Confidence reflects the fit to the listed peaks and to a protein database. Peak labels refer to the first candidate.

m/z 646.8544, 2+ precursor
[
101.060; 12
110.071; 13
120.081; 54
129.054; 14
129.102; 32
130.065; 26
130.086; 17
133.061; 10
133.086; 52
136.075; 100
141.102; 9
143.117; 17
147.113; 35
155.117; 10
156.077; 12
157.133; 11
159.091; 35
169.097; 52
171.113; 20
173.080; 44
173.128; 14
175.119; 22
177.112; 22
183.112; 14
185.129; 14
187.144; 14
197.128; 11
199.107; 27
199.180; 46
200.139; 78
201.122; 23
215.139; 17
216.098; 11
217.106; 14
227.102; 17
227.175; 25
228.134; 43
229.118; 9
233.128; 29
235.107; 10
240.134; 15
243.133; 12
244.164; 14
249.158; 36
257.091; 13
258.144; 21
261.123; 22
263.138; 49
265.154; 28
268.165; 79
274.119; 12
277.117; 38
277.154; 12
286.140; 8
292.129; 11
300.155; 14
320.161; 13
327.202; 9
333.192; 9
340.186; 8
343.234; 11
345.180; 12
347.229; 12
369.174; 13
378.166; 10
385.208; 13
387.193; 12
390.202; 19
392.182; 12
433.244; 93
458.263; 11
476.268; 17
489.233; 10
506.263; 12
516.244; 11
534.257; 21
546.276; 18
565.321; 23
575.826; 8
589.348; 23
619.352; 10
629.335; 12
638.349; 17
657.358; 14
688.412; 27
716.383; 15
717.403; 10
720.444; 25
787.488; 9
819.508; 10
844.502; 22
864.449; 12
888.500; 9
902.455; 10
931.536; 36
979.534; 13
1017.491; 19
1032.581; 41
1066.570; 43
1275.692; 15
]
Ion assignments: y3 at 320.16, y5 at 589.35, y6 at 688.41, y7 at 787.49, y8 at 844.50, y9 at 931.54, y10 at 1032.58, y11++ at 565.32, b2 at 261.12, a2 at 233.13, immonium F at 120.08, immonium Y at 136.08
Leading candidate: YPTSGVVLRPGF
Estimated confidence: 99%
Next best: nothing close
Chemical formula: C61H93N15O16
Share of listed intensity explained: 18%
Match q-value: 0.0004
Measured neutral mass: 1291.694 Da

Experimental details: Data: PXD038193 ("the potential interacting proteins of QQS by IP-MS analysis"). The biological material was derived from Arabidopsis thaliana. Recorded for this sample: material: anthers; time: flower stage 12-15; genotype: QQS overexpression (35S:QQS-GFP); extract: anti-GFP immunoprecipitation. The digest was prepared with trypsin. These are HCD spectra acquired on LTQ.